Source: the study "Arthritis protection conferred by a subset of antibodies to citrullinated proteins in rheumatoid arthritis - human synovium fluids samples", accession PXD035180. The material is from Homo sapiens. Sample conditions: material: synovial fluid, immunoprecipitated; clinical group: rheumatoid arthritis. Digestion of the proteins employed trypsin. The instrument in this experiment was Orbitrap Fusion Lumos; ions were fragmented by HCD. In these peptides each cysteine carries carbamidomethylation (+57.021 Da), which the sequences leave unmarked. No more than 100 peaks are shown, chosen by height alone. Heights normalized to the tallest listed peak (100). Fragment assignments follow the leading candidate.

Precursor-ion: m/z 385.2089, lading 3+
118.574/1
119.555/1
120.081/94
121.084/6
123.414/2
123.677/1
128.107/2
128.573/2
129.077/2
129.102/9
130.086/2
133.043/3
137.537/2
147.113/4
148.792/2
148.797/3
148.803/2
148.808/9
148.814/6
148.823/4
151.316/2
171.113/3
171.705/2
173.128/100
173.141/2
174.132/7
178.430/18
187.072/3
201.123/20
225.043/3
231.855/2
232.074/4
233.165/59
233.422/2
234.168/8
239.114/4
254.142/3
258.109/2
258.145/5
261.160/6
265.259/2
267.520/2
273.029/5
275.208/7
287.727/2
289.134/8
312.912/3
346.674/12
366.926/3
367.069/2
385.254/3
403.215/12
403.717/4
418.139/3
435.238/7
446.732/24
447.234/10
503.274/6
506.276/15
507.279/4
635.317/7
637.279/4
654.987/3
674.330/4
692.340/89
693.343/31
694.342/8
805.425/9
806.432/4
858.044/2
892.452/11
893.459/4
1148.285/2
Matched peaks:
173.128,internal IS-CO
120.081,immonium F
692.340,y6
233.165,a2
693.343,y6 isotope
446.732,y8++
201.123,internal IS
506.276,y4
346.674,y6++
403.215,y7++
892.452,y8
447.234,y8++ isotope
129.102,y1-H2O
805.425,y7
234.168,a2 isotope
289.134,internal CK
694.342,y6 2nd isotope
275.208,y2
174.132,internal IS-CO isotope
435.238,y3
635.317,y5
503.274,y9++
121.084,immonium F isotope
261.160,b2
258.145,internal SLG
147.113,y1
893.459,y8 isotope
674.330,y6-H2O
403.717,y7++ isotope
232.074,internal AC
507.279,y4 isotope
806.432,y7 isotope
187.072,internal GE
418.139,internal GEAC
171.113,internal LG
133.043,immonium C(cam)
258.109,internal GEA
130.086,y1-NH3
Proposed sequence: FISLGEACKK picked at isotope +1 (probable, 90%); or TVTTASMITTK (unlikely, 5%)
More than one sequence is compatible with the scan.
Modifications: only the fixed ones | Elemental formula: C51H85N13O15S | Explained intensity: 84% | Measured neutral mass: 1152.605 Da (M+1 peak) | Stretches of unproven order: none